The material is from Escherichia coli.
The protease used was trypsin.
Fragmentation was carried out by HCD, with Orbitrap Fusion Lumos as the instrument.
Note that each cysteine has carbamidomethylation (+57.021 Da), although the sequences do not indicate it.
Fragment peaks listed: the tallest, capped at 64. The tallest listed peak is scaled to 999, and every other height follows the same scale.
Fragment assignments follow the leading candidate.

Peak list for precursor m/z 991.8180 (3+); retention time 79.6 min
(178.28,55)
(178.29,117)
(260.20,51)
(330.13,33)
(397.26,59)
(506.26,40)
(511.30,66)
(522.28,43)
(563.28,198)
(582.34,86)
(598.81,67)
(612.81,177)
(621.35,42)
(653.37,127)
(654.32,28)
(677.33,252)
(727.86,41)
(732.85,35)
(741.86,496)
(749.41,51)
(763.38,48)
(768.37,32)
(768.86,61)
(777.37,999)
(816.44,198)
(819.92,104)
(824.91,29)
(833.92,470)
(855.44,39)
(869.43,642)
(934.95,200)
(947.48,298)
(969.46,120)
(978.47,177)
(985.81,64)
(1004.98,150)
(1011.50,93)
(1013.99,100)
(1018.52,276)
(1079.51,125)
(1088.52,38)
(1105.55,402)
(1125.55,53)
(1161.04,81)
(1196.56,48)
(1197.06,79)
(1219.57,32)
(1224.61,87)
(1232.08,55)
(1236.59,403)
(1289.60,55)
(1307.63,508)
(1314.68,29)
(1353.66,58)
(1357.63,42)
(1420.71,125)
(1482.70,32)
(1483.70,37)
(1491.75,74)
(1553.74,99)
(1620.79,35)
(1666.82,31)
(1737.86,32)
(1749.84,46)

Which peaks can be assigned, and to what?
b13++ (777.37), b15++ (869.43), y12 (1307.63), b12++ (741.86), b14++ (833.92), y11 (1236.59), y10 (1105.55), y8 (947.48), y9 (1018.52), b11++ (677.33), b16++ (934.95), b9++ (563.28), y7 (816.44), b17++ (978.47), b10++ (612.81), b18-H2O++ (1004.98), y6 (653.37), b19++ (1079.51), y13 (1420.71), b17-H2O++ (969.46), b18++ (1013.99), b13 (1553.74), b8 (1011.50), b10 (1224.61), y5 (582.34), b20++ (1161.04), b21++ isotope (1197.06), y14 (1491.75), y4 (511.30), precursor-H2O+++ (985.81), b13-NH3++ (768.86), y3 (397.26), b11 (1353.66), b22++ (1232.08), b9 (1125.55), y2 (260.20), b6 (749.41), b21++ (1196.56), y16 (1749.84), b4 (522.28), b5 (621.35), b24++ (1357.63), b8++ (506.26), y10-NH3 (1088.52), b12 isotope (1483.70), y15 (1620.79), b12-H2O++ (732.85), internal-EEA (330.13), b13-H2O++ (768.37), b15 (1737.86), b12 (1482.70), y11-NH3 (1219.57), b14 (1666.82), b14-H2O++ (824.91), y12++ (654.32)

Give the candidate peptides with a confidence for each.
- HRLDVQFDNVEEAIAMSAMYAANHLK (near certain)